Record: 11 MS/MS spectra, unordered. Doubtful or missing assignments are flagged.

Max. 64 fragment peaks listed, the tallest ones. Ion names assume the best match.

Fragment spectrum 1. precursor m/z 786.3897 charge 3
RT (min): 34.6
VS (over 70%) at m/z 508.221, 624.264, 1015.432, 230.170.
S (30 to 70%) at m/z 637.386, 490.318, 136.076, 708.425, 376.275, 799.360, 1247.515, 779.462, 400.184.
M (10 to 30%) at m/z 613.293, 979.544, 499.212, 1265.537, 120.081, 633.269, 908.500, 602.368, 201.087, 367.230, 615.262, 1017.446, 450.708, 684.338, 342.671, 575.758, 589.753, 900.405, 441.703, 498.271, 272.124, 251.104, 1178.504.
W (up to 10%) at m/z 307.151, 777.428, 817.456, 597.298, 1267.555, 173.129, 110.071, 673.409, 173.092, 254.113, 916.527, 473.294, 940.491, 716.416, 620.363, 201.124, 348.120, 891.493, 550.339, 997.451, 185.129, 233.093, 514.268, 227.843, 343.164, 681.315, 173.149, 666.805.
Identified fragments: 110.07 = Imm-H, 120.08 = Imm-F, 136.08 = Imm-Y, 173.09 = AE-28 internal, 173.13 = SI-28 internal, 185.13 = IA internal, 201.09 = AE internal, 201.12 = SI internal, 230.17 = cleaved tag, 233.09 = YS-18 internal, 251.10 = YS internal, 254.11 = AEA-18 internal, 272.12 = AEA internal, 307.15 = b3^2+, 342.67 = b4^2+, 343.16 = AEAA internal, 367.23 = b1, 376.28 = y1, 400.18 = b5^2+, 441.70 = b6-18^2+, 450.71 = b6^2+, 473.29 = y2-17, 490.32 = y2, 498.27 = b2, 499.21 = b7-18^2+, 508.22 = b7^2+, 589.75 = b8^2+, 613.29 = b3, 620.36 = y3-17, 624.26 = b9-18^2+, 633.27 = b9^2+, 637.39 = y3, 684.34 = b4, 708.43 = y4, 779.46 = y5, 799.36 = b5, 900.41 = b6, 908.50 = y6, 979.54 = y7, 1015.43 = b7, 1178.50 = b8, 1247.52 = b9-18, 1265.54 = b9
Candidates:
- [TMT6plex]-HMN[Deamidated]ADTDYSIAEAAFNK[TMT6plex] (near certain)
Formula: C97[13C]8H159N23[15N]2O34S; Monoisotopic mass: 2356.1411 Da; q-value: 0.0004; From protein: Maltose/maltodextrin-binding periplasmic protein (malE, P0AEX9); Organism: Escherichia coli; Measured neutral mass: 2356.147 Da

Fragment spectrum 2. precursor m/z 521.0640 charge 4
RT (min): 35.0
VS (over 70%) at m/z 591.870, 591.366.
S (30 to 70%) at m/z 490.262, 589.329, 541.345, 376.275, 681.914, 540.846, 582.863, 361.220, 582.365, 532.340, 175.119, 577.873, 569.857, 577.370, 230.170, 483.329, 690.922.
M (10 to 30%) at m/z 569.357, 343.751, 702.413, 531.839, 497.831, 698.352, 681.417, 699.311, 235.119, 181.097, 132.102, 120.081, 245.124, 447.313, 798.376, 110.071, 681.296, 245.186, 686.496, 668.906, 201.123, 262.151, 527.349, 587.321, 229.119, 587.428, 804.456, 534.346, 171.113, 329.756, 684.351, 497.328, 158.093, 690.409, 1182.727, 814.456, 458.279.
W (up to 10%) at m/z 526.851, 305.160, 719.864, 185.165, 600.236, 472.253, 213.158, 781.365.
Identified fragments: 158.09 = y1-17, 175.12 = y1, 185.17 = LV-28 internal, 201.12 = VE-28 internal, 213.16 = LV internal, 229.12 = VE internal, 230.17 = cleaved tag, 245.12 = y2-17, 262.15 = y2, 343.75 = b2^2+, 361.22 = y3, 472.25 = y4-18, 490.26 = y4, 497.33 = b5^2+, 531.84 = b6-18^2+, 540.85 = b6^2+, 541.35 = b6^2+ iso1, 582.37 = b7-18^2+, 582.86 = b7-18^2+ iso1, 587.43 = b1, 589.33 = y5, 591.37 = b7^2+, 591.87 = b7^2+ iso1, 681.42 = b9-18^2+, 686.50 = b2, 702.41 = y6
Candidates:
- [TMT6plex]-K[TMT6plex]VPQ[Ammonia-loss]VSTPTLVEVSR (likely)
Measured neutral mass: 2080.227 Da

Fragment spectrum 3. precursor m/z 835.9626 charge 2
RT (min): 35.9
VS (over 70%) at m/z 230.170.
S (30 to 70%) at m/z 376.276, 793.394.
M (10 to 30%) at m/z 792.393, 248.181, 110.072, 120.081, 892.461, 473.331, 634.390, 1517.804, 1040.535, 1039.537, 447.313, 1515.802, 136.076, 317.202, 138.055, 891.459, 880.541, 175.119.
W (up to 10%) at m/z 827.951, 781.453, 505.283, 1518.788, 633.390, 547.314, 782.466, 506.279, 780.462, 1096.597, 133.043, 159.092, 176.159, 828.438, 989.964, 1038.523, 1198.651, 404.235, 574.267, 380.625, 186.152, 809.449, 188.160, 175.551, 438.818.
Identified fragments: 120.08 = Imm-F, 159.09 = Imm-W, 230.17 = cleaved tag, 317.20 = b1, 376.28 = y1, 404.24 = b2, 447.31 = y2, 505.28 = b3, 633.39 = y3, 780.46 = y4, 792.39 = b6, 891.46 = b7, 1038.52 = b8
Candidates:
- [TMT6plex]-SSTATDVFWAK[TMT6plex] (near certain)
Formula: C71[13C]8H121N15[15N]2O22; Monoisotopic mass: 1669.9081 Da; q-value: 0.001; From protein: Prothrombin (F2, P00734); Organism: Homo sapiens; Measured neutral mass: 1669.911 Da; Peptide ends: one end was not made by the enzyme

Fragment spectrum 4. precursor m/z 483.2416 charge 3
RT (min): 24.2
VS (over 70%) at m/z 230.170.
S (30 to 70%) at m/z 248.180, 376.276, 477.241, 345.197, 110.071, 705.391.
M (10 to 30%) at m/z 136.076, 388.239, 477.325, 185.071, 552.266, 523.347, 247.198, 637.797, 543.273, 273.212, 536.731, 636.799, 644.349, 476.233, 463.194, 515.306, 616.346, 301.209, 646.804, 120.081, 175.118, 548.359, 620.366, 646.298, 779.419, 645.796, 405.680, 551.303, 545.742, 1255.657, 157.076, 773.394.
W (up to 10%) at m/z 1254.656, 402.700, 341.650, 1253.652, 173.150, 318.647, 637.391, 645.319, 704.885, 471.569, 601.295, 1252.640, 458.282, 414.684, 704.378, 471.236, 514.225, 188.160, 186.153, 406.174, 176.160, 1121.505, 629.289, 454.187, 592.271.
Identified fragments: 120.08 = Imm-F, 230.17 = cleaved tag, 345.20 = b1, 376.28 = y1, 402.70 = y4^2+, 458.28 = b2, 477.24 = prec-18^3+, 515.31 = b3, 523.35 = y2, 543.27 = y7-18^2+, 552.27 = y7^2+, 620.37 = y3-17, 637.39 = y3, 644.35 = b4
Candidates:
- [TMT6plex]-DLGEENFK[TMT6plex] and a calcium ion in place of two protons (+37.947 Da), position not fixed by the fragments (very likely)
From protein: Albumin (ALB, P02768); Organism: Homo sapiens; Measured neutral mass: 1446.703 Da

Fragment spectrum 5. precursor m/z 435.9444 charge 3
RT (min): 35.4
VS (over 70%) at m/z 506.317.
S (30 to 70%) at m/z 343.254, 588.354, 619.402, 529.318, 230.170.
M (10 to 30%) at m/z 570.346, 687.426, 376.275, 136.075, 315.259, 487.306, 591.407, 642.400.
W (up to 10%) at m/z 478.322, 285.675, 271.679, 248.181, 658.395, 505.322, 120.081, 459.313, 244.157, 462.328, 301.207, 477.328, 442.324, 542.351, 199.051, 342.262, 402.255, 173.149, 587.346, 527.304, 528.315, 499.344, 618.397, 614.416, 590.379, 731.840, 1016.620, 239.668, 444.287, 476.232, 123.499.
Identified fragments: 136.08 = Imm-Y, 230.17 = cleaved tag, 285.68 = y3-18^2+, 315.26 = a1, 343.25 = b1, 376.28 = y1, 459.31 = y2-18, 477.33 = y2, 478.32 = a2, 506.32 = b2, 570.35 = y3-18, 588.35 = y3, 591.41 = a3, 619.40 = b3, 687.43 = y4
Candidates:
- [TMT6plex]-IYLVE[Dehydrated]TK[TMT6plex] (likely)
- [TMT6plex]-IYLVET[Dehydrated]K[TMT6plex] (long shot)
From protein: Low-density lipoprotein receptor-related protein 2 (LRP2, P98164); Organism: Homo sapiens; Measured neutral mass: 1304.811 Da

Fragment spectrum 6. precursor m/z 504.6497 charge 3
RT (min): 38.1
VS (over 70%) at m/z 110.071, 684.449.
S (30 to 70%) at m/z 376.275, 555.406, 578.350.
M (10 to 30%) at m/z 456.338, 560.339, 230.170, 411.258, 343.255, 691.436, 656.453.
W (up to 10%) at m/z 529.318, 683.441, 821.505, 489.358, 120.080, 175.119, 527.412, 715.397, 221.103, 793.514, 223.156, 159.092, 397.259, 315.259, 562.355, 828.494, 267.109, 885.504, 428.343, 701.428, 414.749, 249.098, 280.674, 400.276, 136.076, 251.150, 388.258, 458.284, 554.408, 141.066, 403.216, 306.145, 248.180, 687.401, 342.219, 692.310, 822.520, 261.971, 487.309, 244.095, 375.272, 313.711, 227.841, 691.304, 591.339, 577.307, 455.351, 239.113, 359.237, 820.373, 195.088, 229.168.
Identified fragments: 110.07 = Imm-H, 159.09 = Imm-W, 223.16 = HI-28 internal, 230.17 = cleaved tag, 239.11 = EH-28 internal, 249.10 = EH-18 internal, 251.15 = HI internal, 267.11 = EH internal, 315.26 = a1, 343.26 = b1, 376.28 = y1, 411.26 = b5^2+, 414.75 = y4^2+, 428.34 = a2, 456.34 = b2, 527.41 = a3, 555.41 = b3, 560.34 = y2-18, 578.35 = y2, 656.45 = a4, 684.45 = b4, 691.44 = y3, 793.51 = a5, 821.51 = b5, 828.49 = y4
Candidates:
- [TMT6plex]-LLVEHIW[Oxidation]K[TMT6plex] (likely)
Measured neutral mass: 1510.927 Da

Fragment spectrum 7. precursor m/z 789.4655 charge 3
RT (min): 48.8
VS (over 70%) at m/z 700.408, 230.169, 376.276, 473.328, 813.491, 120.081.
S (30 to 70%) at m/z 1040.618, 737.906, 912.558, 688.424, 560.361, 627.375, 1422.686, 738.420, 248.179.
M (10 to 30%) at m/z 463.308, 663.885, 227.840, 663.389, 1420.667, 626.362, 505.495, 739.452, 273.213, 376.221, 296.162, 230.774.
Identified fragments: 230.17 = cleaved tag, 296.16 = PPT internal, 376.28 = y1, 473.33 = y2, 560.36 = y3, 663.39 = y10^2+, 663.89 = y10^2+ iso1, 688.42 = y4, 700.41 = b4, 813.49 = b5, 912.56 = b6, 1040.62 = b7
Candidates:
- [TMT6plex]-LLEDLVQPPTITQQSPK[TMT6plex] via the M+1 peak (near certain)
Formula: C101[13C]8H183N23[15N]2O32; Monoisotopic mass: 2364.3670 Da; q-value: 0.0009; From protein: Neuronal cell adhesion molecule (NRCAM, Q92823); Organism: Homo sapiens; Measured neutral mass: 2365.375 Da (M+1 peak)

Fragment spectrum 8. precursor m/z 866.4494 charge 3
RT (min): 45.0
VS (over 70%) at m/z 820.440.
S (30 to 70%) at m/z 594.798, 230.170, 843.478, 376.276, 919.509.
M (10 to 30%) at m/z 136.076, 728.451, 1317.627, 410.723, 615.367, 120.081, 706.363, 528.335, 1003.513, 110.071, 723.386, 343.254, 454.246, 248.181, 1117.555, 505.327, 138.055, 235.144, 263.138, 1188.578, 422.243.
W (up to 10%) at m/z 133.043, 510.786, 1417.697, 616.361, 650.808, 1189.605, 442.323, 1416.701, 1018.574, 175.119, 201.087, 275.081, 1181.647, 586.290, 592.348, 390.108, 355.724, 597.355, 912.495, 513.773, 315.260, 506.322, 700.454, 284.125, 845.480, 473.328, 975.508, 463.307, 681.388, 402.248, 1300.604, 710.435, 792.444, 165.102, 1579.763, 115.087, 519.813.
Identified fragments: 133.04 = Imm-C(cam), 136.08 = Imm-Y, 201.09 = AE internal, 230.17 = cleaved tag, 235.14 = VY-28 internal, 263.14 = VY internal, 275.08 = C[Carbamidomethyl]N internal, 315.26 = a1, 343.25 = b1, 376.28 = y1, 390.11 = DC[Carbamidomethyl]N internal, 410.72 = y4^2+, 528.34 = b3, 597.36 = b4-18, 615.37 = b4, 700.45 = a5, 706.36 = y3-17, 710.44 = b5-18, 723.39 = y3, 728.45 = b5, 820.44 = y4, 843.48 = b6, 919.51 = y5, 975.51 = a7, 1003.51 = b7, 1018.57 = y6, 1117.56 = b8, 1181.65 = y7, 1188.58 = b9, 1300.60 = b10-17, 1317.63 = b10, 1416.70 = b11, 1417.70 = b11 iso1, 1579.76 = b12
Candidates:
- [TMT6plex]-LGQSLDC[Carbamidomethyl]NAEVYVVPW[Dioxidation]EK[TMT6plex] (very likely)
Formula: C110[13C]8H183N25[15N]2O36S; Monoisotopic mass: 2596.3249 Da; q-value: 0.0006; From protein: Kininogen-1 (KNG1, P01042); Organism: Homo sapiens; Measured neutral mass: 2596.326 Da

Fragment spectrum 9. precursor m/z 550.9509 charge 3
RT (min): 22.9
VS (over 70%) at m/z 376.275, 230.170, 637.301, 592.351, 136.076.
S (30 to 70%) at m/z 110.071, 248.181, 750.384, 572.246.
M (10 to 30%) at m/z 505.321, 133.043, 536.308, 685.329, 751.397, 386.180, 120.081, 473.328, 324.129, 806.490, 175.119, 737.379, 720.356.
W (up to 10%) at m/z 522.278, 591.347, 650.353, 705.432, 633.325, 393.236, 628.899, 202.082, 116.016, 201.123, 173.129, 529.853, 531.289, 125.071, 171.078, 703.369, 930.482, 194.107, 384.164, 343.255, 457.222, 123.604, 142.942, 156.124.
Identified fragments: 133.04 = Imm-C(cam), 136.08 = Imm-Y, 230.17 = cleaved tag, 376.28 = y1, 393.24 = b1, 522.28 = b2, 536.31 = y2, 633.33 = y3-17, 637.30 = b3, 650.35 = y3, 720.36 = y4-17, 737.38 = y4, 750.38 = b4
Candidates:
- [TMT6plex]-YEDLYSNC[Carbamidomethyl]K[TMT6plex] via the M+1 peak (very likely)
Formula: C67[13C]8H114N14[15N]2O23S; Monoisotopic mass: 1648.8173 Da; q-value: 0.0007; From protein: Cysteine-rich secretory protein 3 (CRISP3, P54108); Organism: Homo sapiens; Measured neutral mass: 1649.831 Da (M+1 peak)

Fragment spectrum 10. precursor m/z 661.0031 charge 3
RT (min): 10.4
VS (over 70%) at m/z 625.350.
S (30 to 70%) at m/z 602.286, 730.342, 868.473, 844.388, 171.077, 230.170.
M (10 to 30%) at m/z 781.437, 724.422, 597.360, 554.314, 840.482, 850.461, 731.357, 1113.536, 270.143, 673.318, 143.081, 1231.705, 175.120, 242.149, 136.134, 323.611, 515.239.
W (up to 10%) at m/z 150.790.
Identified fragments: 143.08 = P[Oxidation]G-28 internal, 171.08 = P[Oxidation]G internal, 175.12 = y1, 230.17 = cleaved tag, 270.14 = P[Oxidation]GV internal, 554.31 = b4, 602.29 = y6, 625.35 = b5, 673.32 = y7, 724.42 = b6, 730.34 = y8, 781.44 = b7, 840.48 = a8, 844.39 = y9, 850.46 = b8-18, 868.47 = b8, 1113.54 = y12
Candidates:
- [TMT6plex]-GPP[Oxidation]GAVGSP[Oxidation]GVNGAP[Oxidation]GEAGR (likely)
Measured neutral mass: 1979.987 Da

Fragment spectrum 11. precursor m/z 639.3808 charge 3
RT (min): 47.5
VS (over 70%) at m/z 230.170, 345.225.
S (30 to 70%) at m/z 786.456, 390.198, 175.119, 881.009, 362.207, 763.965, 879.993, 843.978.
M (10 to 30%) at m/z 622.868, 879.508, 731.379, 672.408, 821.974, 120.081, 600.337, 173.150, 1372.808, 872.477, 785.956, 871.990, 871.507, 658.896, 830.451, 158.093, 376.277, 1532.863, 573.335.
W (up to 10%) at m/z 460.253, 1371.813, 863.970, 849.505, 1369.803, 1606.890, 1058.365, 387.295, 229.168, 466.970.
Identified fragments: 158.09 = y1-17, 175.12 = y1, 230.17 = cleaved tag, 345.23 = y3, 362.21 = a1, 390.20 = b1, 460.25 = y4, 573.34 = y5, 600.34 = b3, 622.87 = b6^2+, 658.90 = y9^2+, 672.41 = y6, 763.97 = y11^2+, 786.46 = b9^2+, 821.97 = b10^2+, 871.51 = b11^2+
Candidates:
- [TMT6plex]-C[Carbamidomethyl]PLM[Carbamidomethyl]VK[TMT6plex]VLDAVR (toss-up)
Measured neutral mass: 1915.121 Da

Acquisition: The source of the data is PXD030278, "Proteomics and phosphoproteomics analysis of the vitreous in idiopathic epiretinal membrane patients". Organism: Homo sapiens. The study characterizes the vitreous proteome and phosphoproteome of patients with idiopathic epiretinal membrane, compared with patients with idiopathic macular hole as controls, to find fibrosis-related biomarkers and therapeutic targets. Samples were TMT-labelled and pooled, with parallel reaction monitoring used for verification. Conditions of this sample: material: vitreous humor. For digestion, trypsin was used. Run on Orbitrap Exploris 480, fragmented with HCD.